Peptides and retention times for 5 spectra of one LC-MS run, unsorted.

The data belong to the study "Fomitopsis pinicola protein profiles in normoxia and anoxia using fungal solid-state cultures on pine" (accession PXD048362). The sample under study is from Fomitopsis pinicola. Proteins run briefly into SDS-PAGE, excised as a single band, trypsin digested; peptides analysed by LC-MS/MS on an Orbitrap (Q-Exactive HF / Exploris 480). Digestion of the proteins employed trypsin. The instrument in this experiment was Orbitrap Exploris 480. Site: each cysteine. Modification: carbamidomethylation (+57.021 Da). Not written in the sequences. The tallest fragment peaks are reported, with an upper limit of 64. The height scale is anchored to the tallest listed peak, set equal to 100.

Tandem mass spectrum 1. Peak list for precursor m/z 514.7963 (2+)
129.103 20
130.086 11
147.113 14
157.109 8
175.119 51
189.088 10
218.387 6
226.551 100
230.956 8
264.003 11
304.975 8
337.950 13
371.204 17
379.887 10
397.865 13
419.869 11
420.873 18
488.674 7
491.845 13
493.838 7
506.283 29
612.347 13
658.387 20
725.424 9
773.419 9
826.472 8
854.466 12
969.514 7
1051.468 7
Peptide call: RVDAAVLER (secure, 99%)
Fragment ions: 175.119 = y1, 506.283 = parent-17^2+, 658.387 = y6, 371.204 = b3, 612.347 = b6, 854.466 = b8, 773.419 = y7, 725.424 = b7, 157.109 = y1-18
RT: 21.5 min

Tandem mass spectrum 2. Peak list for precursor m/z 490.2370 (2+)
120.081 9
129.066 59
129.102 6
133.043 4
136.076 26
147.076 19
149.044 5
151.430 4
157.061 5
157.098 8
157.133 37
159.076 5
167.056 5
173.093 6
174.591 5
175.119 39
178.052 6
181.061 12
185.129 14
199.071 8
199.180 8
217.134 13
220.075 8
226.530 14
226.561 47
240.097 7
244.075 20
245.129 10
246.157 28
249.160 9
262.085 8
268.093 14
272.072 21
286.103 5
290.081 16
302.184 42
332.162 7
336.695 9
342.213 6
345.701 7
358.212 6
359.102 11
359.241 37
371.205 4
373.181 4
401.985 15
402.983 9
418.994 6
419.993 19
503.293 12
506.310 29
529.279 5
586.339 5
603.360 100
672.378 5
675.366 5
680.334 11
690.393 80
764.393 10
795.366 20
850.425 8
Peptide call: ECSPFLAR (secure, 99%)
Fragment ions: 603.360 = y5, 690.393 = y6, 302.184 = y5^2+, 175.119 = y1, 359.241 = y3, 157.133 = LA-28 internal, 506.310 = y4, 246.157 = y2, 272.072 = b2-18, 290.081 = b2, 185.129 = LA internal, 217.134 = PF-28 internal, 359.102 = b3-18, 245.129 = PF internal, 336.695 = y6-18^2+, 120.081 = imm. F, 262.085 = a2, 850.425 = y7, 332.162 = SPF internal, 345.701 = y6^2+, 358.212 = PFL internal, 342.213 = y3-17, 672.378 = y6-18, 586.339 = y5-17, 133.043 = imm. C(cam)
RT: 36.0 min

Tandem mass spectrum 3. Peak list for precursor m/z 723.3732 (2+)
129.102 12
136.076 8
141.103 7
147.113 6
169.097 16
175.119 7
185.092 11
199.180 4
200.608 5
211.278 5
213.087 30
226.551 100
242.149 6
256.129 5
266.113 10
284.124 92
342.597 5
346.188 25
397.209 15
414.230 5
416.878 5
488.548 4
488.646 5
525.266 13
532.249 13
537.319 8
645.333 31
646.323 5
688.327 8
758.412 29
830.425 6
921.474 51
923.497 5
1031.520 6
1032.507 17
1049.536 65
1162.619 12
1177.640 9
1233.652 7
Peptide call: DPAIQYIIADNGR (secure, 99%)
Fragment ions: 284.124 = b3, 1049.536 = y9, 921.474 = y8, 645.333 = y6, 213.087 = b2, 758.412 = y7, 346.188 = y3, 1032.507 = y9-17, 169.097 = PA internal, 397.209 = b4, 532.249 = y5, 525.266 = b5, 1162.619 = y10, 185.092 = a2, 266.113 = b3-18, 136.076 = imm. Y, 688.327 = b6, 175.119 = y1, 141.103 = PA-28 internal, 1233.652 = y11, 1031.520 = y9-18, 242.149 = IQ internal, 256.129 = a3
RT: 67.3 min

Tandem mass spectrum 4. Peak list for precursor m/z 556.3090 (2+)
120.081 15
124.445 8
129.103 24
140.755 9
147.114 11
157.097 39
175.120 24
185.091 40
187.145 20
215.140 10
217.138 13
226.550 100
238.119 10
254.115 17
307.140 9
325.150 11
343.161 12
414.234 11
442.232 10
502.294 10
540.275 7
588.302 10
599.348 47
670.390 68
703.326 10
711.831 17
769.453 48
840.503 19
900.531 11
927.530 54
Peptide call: SPSAVAPVIDR (secure, 99%)
Fragment ions: 670.390 = y6, 927.530 = y9, 769.453 = y7, 599.348 = y5, 185.091 = b2, 157.097 = a2, 175.120 = y1, 840.503 = y8, 254.115 = b3-18, 343.161 = b4, 414.234 = a5, 325.150 = b4-18, 442.232 = b5, 502.294 = y4
RT: 34.0 min

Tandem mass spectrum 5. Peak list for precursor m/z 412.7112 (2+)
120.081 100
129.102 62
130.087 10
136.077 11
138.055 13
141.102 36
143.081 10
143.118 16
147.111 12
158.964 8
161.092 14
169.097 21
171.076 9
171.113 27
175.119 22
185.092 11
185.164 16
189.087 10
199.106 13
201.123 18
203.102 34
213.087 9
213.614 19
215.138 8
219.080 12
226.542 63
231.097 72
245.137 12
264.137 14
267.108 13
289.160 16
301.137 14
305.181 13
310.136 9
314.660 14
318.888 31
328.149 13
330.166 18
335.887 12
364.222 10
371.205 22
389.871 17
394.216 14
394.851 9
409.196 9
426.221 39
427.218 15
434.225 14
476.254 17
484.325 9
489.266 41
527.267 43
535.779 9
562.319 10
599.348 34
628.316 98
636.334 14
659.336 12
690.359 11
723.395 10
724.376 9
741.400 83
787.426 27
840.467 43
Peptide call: STFPSTGK (probable, 95%)
Fragment ions: 120.081 = imm. F, 129.102 = y1-18, 489.266 = y5, 161.092 = a2, 636.334 = y6, 305.181 = y3, 245.137 = y5^2+, 147.111 = y1, 130.087 = y1-17, 189.087 = b2, 171.076 = b2-18
Likely also present: APTEVLTTHNR/3 at m/z 413.55, with 169.097 = b2, 175.119 = y1, 289.160 = y2, 426.221 = y3, 527.267 = y4, 628.316 = y5, 741.400 = y6, 840.467 = y7
RT: 17.6 min